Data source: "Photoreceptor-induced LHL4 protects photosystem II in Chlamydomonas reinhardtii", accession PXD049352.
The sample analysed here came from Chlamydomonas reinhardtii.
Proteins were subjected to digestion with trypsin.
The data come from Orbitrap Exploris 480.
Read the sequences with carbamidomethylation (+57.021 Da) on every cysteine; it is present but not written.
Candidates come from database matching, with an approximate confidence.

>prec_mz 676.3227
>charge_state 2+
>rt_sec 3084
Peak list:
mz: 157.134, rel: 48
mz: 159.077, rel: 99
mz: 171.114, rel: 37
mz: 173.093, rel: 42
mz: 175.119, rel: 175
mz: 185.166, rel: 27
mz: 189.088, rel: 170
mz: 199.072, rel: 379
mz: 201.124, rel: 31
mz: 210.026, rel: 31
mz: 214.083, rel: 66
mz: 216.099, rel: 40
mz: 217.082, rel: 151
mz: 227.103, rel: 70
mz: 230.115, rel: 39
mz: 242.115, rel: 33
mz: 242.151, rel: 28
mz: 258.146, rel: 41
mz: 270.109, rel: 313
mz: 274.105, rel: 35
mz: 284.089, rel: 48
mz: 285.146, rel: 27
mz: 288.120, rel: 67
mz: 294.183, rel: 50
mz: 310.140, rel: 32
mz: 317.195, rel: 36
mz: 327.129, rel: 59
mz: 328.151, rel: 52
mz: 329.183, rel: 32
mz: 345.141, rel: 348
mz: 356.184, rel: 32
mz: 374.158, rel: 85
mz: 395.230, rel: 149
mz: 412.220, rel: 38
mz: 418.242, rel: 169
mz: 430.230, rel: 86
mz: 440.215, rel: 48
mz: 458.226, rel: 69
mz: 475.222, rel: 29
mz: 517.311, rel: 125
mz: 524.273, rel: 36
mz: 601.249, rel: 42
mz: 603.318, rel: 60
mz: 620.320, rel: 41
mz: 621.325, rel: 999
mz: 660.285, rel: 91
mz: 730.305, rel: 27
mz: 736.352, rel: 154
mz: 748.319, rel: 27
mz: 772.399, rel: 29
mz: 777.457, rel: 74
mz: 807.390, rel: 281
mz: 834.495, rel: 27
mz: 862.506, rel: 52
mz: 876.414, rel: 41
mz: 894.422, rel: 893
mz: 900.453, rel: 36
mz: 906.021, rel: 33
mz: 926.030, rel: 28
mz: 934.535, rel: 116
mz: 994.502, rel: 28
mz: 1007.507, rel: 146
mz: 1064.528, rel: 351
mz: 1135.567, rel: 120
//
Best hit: DTAGLSADPETFK 0.99
Modified residues: none
Theoretical neutral mass: 1350.6303 Da
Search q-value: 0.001
Neutral mass: 1350.631 Da
Peak annotations: {"294.18": "y2+ +FK", "395.23": "y3+ +T", "524.27": "y4+ +E", "621.33": "y5+ +P", "736.35": "y6+ +D", "807.39": "y7+ +A", "894.42": "y8+ +S", "1007.51": "y9+ +L", "1064.53": "y10+ +G", "1135.57": "y11+ +A", "217.08": "b2+ +DT", "288.12": "b3+ +A", "345.14": "b4+ +G", "458.23": "b5+ +L", "603.32": "y5-H2O+", "876.41": "y8-H2O+", "199.07": "b2-H2O+", "270.11": "b3-H2O+", "327.13": "b4-H2O+", "440.22": "b5-H2O+", "189.09": "a2+", "430.23": "a5+", "159.08": "internal SA", "171.11": "internal GL", "173.09": "internal TA", "201.12": "internal LS", "227.10": "internal PE", "230.12": "internal TAG", "242.15": "internal AGL", "258.15": "internal GLS", "274.11": "internal SAD", "310.14": "internal PET-H2O", "328.15": "internal PET", "329.18": "internal AGLS", "475.22": "internal PETF"}